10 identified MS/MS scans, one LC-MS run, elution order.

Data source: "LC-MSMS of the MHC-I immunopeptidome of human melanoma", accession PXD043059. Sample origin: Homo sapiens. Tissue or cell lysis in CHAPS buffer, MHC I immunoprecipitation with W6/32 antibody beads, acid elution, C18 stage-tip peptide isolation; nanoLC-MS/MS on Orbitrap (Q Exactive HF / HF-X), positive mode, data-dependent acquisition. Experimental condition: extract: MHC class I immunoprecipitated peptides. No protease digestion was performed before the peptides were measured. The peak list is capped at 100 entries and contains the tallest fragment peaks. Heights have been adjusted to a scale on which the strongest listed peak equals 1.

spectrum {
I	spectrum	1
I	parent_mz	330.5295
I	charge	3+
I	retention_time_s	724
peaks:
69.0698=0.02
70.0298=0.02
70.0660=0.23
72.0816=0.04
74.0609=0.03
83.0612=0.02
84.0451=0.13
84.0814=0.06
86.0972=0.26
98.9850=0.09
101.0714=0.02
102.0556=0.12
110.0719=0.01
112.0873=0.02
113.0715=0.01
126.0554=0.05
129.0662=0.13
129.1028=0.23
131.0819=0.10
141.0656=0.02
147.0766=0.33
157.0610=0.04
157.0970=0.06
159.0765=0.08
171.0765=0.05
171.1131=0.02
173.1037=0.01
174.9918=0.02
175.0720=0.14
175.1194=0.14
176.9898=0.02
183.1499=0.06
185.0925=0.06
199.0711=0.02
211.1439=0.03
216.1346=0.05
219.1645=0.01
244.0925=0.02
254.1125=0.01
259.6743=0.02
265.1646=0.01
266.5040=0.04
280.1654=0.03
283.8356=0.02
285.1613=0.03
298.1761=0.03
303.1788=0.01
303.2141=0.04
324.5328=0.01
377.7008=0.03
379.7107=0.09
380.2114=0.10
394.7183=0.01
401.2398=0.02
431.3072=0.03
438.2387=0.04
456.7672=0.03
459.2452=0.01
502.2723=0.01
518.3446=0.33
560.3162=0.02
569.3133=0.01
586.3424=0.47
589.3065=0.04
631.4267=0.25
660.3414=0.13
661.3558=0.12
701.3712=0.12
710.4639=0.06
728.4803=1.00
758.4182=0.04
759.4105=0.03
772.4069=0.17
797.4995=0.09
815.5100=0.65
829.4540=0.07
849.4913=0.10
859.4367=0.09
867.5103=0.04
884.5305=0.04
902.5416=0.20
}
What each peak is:
m/z 175.12: y1+ +R
m/z 303.21: y2+ +K
m/z 431.31: y3+ +K
m/z 518.34: y4+ +S
m/z 259.67: y4++
m/z 631.43: y5+ +L
m/z 728.48: y6+ +P
m/z 815.51: y7+ +S
m/z 902.54: y8+ +S
m/z 175.07: b2+ +SS
m/z 710.46: y6-H2O+
m/z 797.50: y7-H2O+
m/z 884.53: y8-H2O+
m/z 157.06: b2-H2O+
m/z 244.09: b3-H2O+
m/z 147.08: a2+
m/z 157.10: int SP-CO
m/z 183.15: int PL-CO
m/z 185.09: int SP
m/z 211.14: int PL
m/z 216.13: int SK
m/z 280.17: int SPL-H2O
m/z 298.18: int SPL
m/z 70.07: immonium P
m/z 84.08: immonium K-NH3
m/z 86.10: immonium L/I
m/z 112.09: immonium R-NH3
Peptide matches:
- SSSPLSKKR, probability 0.99
Species: Homo sapiens

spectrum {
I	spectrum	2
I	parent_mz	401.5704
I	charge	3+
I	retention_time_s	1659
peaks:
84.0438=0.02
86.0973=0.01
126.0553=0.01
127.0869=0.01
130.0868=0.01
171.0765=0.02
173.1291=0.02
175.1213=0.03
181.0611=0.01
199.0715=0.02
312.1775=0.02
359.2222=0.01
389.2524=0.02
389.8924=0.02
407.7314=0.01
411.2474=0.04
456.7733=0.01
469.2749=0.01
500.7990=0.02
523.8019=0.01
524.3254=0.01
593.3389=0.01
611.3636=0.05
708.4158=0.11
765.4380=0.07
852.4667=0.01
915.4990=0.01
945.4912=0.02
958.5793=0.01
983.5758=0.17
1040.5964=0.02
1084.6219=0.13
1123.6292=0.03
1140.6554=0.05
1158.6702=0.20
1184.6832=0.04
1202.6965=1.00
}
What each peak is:
m/z 175.12: y1+ +R
m/z 389.25: y3+ +TL
m/z 500.80: y8++
m/z 407.73: b7++
m/z 915.50: b8+ +T
m/z 456.77: y7-NH3++
m/z 983.58: y8-NH3+
m/z 1084.62: y9-NH3+
m/z 1202.70: p+
m/z 86.10: immonium L/I
Peptide matches:
- TTARIRDTLR, probability 0.90
Species: Homo sapiens

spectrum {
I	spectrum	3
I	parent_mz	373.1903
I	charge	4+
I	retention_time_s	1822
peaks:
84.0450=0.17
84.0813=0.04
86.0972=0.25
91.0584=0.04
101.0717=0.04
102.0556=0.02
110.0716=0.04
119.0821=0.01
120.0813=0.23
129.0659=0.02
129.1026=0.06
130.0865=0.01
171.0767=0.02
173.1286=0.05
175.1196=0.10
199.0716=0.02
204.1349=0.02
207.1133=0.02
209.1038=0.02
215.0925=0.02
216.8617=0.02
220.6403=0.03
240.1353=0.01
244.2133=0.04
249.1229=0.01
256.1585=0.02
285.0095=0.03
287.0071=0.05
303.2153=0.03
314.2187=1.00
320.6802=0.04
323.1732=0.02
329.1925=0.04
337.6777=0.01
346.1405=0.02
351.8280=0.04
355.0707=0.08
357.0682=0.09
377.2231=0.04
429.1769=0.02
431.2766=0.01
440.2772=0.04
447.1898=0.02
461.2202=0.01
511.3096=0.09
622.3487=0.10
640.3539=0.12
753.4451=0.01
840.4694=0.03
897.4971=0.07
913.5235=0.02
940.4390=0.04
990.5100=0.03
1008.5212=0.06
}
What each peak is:
m/z 175.12: y1+ +R
m/z 303.22: y2+ +K
m/z 440.28: y3+ +H
m/z 220.64: y3++
m/z 511.31: y4+ +A
m/z 256.16: y4++
m/z 640.35: y5+ +E
m/z 320.68: y5++
m/z 753.45: y6+ +I
m/z 377.22: y6++
m/z 840.47: y7+ +S
m/z 897.50: y8+ +G
m/z 622.35: y5-H2O+
m/z 1008.52: y9-NH3+
m/z 199.07: b2-H2O+
m/z 346.14: b3-H2O+
m/z 447.19: b4-H2O+
m/z 102.06: a1+
m/z 209.10: int AH
m/z 249.12: int FT
m/z 84.05: immonium E-H2O
m/z 84.08: immonium K-NH3
m/z 86.10: immonium L/I
m/z 101.07: immonium Q
m/z 110.07: immonium H
m/z 120.08: immonium F
Peptide matches:
- ESFTQGSIEAHKR, probability 0.99
Species: Homo sapiens

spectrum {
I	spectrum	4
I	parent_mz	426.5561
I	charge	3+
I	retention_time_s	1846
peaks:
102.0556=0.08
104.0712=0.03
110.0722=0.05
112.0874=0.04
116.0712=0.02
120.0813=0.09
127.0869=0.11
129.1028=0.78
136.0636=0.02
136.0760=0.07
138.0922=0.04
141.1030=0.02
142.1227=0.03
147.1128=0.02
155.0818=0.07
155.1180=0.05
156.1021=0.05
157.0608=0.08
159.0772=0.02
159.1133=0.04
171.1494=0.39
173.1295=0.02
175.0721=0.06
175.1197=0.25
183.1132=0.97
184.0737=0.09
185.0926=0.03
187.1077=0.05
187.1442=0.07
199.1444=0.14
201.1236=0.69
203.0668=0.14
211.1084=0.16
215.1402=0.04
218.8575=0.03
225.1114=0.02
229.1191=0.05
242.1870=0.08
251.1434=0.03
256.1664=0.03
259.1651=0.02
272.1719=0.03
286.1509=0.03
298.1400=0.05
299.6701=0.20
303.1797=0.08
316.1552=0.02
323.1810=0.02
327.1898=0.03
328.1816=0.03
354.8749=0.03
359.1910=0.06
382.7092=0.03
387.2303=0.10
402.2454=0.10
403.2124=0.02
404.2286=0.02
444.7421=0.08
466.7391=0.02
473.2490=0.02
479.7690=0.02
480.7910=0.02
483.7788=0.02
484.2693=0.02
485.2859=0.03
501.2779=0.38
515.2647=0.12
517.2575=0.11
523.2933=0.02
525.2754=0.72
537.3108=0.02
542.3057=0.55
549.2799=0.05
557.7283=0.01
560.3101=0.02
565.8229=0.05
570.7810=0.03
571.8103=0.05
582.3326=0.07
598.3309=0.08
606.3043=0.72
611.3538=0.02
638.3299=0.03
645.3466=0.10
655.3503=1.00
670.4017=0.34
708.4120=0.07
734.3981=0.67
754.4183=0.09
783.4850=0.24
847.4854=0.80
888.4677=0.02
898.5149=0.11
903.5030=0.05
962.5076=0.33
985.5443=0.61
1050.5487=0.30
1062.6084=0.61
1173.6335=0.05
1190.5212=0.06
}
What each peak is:
m/z 175.12: y1+ +R
m/z 303.18: y2+ +Q
m/z 402.25: y3+ +V
m/z 549.28: y4+ +M[+15.9949]
m/z 606.30: y5+ +G
m/z 734.40: y6+ +K
m/z 847.49: y7+ +L
m/z 962.51: y8+ +D
m/z 525.28: y9++ +S
m/z 229.12: b2+ +EV
m/z 316.16: b3+ +S
m/z 286.15: y2-NH3+
m/z 485.29: y4-CH4SO+
m/z 542.31: y5-CH4SO+
m/z 670.40: y6-CH4SO+
m/z 359.19: y6-NH3++
m/z 783.49: y7-CH4SO+
m/z 898.51: y8-CH4SO+
m/z 473.25: y8-NH3++
m/z 985.54: y9-CH4SO+
m/z 211.11: b2-H2O+
m/z 298.14: b3-H2O+
m/z 102.06: a1+
m/z 201.12: a2+
m/z 112.09: immonium R-NH3
Peptide matches:
- EVSDLKGM[+15.9949]VQR, probability 0.99
Species: Homo sapiens
Further peaks fit a co-eluting peptide: VVGPPGATR [z=2] - b2+ 199.14, b3+ 256.17, y4+ 404.23, y5+ 501.28, y6+ 598.33, y7+ 655.35, y8+ 754.42

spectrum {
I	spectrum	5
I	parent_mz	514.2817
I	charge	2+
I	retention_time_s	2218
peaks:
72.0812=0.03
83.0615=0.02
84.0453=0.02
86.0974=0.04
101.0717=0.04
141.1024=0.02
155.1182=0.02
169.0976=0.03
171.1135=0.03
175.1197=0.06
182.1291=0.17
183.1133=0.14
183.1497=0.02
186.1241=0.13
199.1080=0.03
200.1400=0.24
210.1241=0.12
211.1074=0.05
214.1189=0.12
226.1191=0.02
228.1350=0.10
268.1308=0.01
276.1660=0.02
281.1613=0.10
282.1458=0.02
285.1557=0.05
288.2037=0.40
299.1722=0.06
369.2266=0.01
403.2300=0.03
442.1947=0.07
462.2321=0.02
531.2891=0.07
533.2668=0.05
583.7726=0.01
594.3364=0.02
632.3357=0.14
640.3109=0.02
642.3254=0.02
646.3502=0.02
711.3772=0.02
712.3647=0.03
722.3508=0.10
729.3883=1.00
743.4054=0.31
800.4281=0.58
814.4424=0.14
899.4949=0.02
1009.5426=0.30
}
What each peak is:
m/z 175.12: y1+ +R
m/z 288.20: y2+ +L
m/z 403.23: y3+ +D
m/z 531.29: y4+ +Q
m/z 632.34: y5+ +T
m/z 729.39: y6+ +P
m/z 800.43: y7+ +A
m/z 899.49: y8+ +V
m/z 228.14: b2+ +QV
m/z 299.17: b3+ +A
m/z 711.38: y6-H2O+
m/z 712.36: y6-NH3+
m/z 210.12: b2-H2O+
m/z 211.11: b2-NH3+
m/z 281.16: b3-H2O+
m/z 282.15: b3-NH3+
m/z 722.35: b7-H2O+
m/z 101.07: a1+
m/z 200.14: a2+
m/z 141.10: int AP-CO
m/z 169.10: int AP
m/z 171.11: int VA
m/z 199.11: int PT
m/z 442.19: int PTQD
m/z 72.08: immonium V
m/z 84.05: immonium Q-NH3
m/z 86.10: immonium L/I
Peptide matches:
- QVAPTQDLR, probability 0.99
Species: Homo sapiens

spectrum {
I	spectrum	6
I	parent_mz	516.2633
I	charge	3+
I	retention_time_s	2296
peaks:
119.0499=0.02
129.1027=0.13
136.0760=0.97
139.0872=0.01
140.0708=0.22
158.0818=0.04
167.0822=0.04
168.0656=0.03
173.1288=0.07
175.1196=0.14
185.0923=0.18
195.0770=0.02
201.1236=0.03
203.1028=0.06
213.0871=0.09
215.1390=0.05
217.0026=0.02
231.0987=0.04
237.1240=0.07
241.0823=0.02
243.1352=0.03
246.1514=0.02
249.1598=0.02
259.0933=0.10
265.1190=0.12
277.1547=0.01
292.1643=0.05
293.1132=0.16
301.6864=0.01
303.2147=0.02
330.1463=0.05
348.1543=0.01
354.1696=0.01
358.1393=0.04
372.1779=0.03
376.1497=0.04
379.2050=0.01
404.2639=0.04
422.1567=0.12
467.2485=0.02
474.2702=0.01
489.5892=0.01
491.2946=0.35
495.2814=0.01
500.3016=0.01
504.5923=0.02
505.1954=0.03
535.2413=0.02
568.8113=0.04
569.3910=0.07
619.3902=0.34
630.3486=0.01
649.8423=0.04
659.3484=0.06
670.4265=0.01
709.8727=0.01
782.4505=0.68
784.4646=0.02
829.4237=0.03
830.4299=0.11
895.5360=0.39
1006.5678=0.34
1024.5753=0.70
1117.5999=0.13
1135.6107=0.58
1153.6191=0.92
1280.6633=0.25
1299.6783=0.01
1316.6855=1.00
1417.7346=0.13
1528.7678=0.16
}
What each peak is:
m/z 175.12: y1+ +R
m/z 303.21: y2+ +K
m/z 404.26: y3+ +T
m/z 491.29: y4+ +S
m/z 246.15: y4++
m/z 619.39: y5+ +K
m/z 782.45: y6+ +Y
m/z 895.54: y7+ +I
m/z 1024.58: y8+ +E
m/z 1153.62: y9+ +E
m/z 1316.69: y10+ +Y
m/z 1417.73: y11+ +T
m/z 231.10: b2+ +ET
m/z 474.27: y4-NH3+
m/z 301.69: y5-NH3++
m/z 1006.57: y8-H2O+
m/z 1135.61: y9-H2O+
m/z 649.84: y10-H2O++
m/z 213.09: b2-H2O+
m/z 376.15: b3-H2O+
m/z 505.20: b4-H2O+
m/z 203.10: a2+
m/z 215.14: int EI-CO
m/z 237.12: int TY-CO
m/z 241.08: int EE-H2O
m/z 243.14: int EI
m/z 249.16: int IY-CO
m/z 259.09: int EE
m/z 265.12: int TY
m/z 277.15: int IY
m/z 292.16: int YK
m/z 293.11: int YE
m/z 354.17: int EEI-H2O
m/z 372.18: int EEI
m/z 422.16: int YEE
m/z 535.24: int YEEI
m/z 136.08: immonium Y
Peptide matches:
- ETYEEIYKSTKR, probability 0.99
Species: Homo sapiens

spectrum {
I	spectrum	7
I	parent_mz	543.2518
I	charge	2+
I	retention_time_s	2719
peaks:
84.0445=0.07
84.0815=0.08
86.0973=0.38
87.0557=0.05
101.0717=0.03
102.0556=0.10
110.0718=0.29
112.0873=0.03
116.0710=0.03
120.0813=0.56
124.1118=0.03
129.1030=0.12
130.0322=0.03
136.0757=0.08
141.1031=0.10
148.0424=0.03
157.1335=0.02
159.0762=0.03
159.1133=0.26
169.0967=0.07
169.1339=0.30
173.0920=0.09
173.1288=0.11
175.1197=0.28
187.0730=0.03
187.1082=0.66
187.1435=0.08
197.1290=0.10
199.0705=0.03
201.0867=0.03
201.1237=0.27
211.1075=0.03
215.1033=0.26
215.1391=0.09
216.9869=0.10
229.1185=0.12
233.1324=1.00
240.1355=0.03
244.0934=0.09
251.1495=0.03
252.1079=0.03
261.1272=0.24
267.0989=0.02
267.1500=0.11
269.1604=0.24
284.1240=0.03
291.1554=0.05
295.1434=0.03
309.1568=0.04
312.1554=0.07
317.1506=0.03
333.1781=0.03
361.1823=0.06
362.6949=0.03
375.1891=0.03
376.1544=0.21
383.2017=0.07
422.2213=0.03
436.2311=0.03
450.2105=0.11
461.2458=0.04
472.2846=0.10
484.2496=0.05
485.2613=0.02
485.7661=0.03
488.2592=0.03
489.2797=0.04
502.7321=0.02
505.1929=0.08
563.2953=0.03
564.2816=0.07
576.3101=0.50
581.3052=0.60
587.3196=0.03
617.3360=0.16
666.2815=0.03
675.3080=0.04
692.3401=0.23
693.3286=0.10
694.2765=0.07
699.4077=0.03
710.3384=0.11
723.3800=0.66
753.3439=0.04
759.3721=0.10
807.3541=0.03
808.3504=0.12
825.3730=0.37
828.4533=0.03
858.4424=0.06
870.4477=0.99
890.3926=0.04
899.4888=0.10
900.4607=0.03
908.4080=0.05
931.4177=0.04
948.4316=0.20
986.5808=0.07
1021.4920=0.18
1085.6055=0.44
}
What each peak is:
m/z 269.16: y2+ +HL
m/z 383.20: y3+ +N
m/z 484.25: y4+ +T
m/z 581.31: y5+ +P
m/z 291.16: y5++
m/z 710.34: y6+ +E
m/z 825.37: y7+ +D
m/z 261.13: b2+ +M[+15.9949]L
m/z 376.15: b3+ +D
m/z 505.19: b4+ +E
m/z 251.15: y2-H2O+
m/z 563.30: y5-H2O+
m/z 564.28: y5-NH3+
m/z 692.34: y6-H2O+
m/z 693.33: y6-NH3+
m/z 807.35: y7-H2O+
m/z 808.35: y7-NH3+
m/z 197.13: b2-CH4SO+
m/z 312.16: b3-CH4SO+
m/z 753.34: b7-CH4SO+
m/z 233.13: a2+
m/z 450.21: int PTNH
m/z 84.04: immonium E-H2O
m/z 86.10: immonium L/I
m/z 87.06: immonium N
m/z 102.06: immonium E
m/z 110.07: immonium H
Peptide matches:
- M[+15.9949]LDEPTNHL, probability 0.99
Species: Homo sapiens

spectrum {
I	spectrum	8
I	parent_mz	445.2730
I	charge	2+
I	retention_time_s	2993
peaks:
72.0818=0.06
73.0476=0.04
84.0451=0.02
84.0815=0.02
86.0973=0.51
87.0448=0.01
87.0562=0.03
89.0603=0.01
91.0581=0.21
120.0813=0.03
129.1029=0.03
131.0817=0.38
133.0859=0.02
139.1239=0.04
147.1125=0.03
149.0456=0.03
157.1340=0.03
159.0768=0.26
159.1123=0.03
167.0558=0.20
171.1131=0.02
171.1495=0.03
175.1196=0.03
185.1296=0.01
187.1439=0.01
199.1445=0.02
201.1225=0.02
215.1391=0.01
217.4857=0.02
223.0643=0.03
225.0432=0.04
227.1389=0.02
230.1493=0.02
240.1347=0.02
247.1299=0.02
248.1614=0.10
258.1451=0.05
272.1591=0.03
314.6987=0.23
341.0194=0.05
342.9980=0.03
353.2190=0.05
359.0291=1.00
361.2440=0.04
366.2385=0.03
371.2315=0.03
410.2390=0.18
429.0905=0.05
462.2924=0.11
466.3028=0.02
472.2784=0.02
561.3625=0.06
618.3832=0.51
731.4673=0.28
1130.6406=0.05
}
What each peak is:
m/z 147.11: y1+ +K
m/z 248.16: y2+ +T
m/z 361.24: y3+ +I
m/z 462.29: y4+ +T
m/z 561.36: y5+ +V
m/z 618.38: y6+ +G
m/z 731.47: y7+ +L
m/z 366.24: y7++
m/z 159.08: b2+ +SA
m/z 272.16: b3+ +L
m/z 129.10: y1-H2O+
m/z 230.15: y2-H2O+
m/z 410.24: b5-H2O+
m/z 131.08: a2+
m/z 157.13: int AL-CO
m/z 171.11: int LG
m/z 185.13: int AL
m/z 187.14: int TI-CO
m/z 201.12: int VT
m/z 215.14: int TI
m/z 240.13: int GVT-H2O
m/z 258.15: int GVT
m/z 371.23: int LGVT
m/z 72.08: immonium V
m/z 84.08: immonium K-NH3
m/z 86.10: immonium L/I
Peptide matches:
- SALGVTITK, probability 0.99

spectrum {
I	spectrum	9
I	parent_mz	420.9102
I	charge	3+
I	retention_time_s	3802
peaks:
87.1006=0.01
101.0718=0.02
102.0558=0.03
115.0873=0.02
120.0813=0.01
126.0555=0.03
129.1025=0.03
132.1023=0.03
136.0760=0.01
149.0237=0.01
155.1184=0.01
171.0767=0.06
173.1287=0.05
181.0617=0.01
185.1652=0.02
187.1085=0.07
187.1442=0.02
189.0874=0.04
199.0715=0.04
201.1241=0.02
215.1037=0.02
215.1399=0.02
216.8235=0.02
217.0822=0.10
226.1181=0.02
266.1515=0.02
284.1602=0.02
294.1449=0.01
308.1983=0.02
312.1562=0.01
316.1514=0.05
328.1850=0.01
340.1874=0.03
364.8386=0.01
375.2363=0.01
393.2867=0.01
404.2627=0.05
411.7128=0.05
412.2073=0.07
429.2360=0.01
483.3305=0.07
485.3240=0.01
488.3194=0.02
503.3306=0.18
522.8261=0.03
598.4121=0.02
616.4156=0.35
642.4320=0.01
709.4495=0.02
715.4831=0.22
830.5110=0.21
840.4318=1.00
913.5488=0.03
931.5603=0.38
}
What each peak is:
m/z 404.26: y3+ +RTK
m/z 503.33: y4+ +V
m/z 616.42: y5+ +L
m/z 715.48: y6+ +V
m/z 830.51: y7+ +D
m/z 931.56: y8+ +T
m/z 522.83: y9++ +I
m/z 217.08: b2+ +ES
m/z 129.10: y1-H2O+
m/z 485.32: y4-H2O+
m/z 913.55: y8-H2O+
m/z 199.07: b2-H2O+
m/z 312.16: b3-H2O+
m/z 102.06: a1+
m/z 189.09: a2+
m/z 173.13: int SI-CO
m/z 187.11: int DV-CO
m/z 187.14: int IT-CO
m/z 201.12: int SI
m/z 215.10: int DV
m/z 215.14: int IT
m/z 316.15: int TDV
m/z 328.19: int DVL
m/z 429.24: int ITDV
Peptide matches:
- ESITDVLVRTK, probability 0.99
Species: Homo sapiens

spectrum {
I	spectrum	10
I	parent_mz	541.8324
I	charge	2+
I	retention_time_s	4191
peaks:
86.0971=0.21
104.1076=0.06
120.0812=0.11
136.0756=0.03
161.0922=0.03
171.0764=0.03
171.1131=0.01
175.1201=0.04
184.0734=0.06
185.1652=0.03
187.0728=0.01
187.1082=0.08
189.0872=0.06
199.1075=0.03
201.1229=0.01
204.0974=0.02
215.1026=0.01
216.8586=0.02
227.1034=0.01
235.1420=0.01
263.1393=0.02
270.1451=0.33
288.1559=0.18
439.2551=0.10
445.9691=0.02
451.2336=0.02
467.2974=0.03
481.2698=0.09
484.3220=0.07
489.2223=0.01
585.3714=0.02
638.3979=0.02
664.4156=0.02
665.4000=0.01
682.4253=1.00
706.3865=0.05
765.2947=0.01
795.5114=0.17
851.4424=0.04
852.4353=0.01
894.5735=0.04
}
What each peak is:
m/z 175.12: y1+ +R
m/z 484.32: y4+ +PVL
m/z 585.37: y5+ +T
m/z 682.43: y6+ +P
m/z 795.51: y7+ +L
m/z 894.57: y8+ +V
m/z 189.09: b2+ +TS
m/z 288.16: b3+ +V
m/z 467.30: y4-NH3+
m/z 664.42: y6-H2O+
m/z 665.40: y6-NH3+
m/z 171.08: b2-H2O+
m/z 270.15: b3-H2O+
m/z 161.09: a2+
m/z 171.11: int PT-CO
m/z 187.11: int SV
m/z 199.11: int PT
m/z 86.10: immonium L/I
Peptide matches:
- TSVLPTPVLR, probability 0.99
Species: Homo sapiens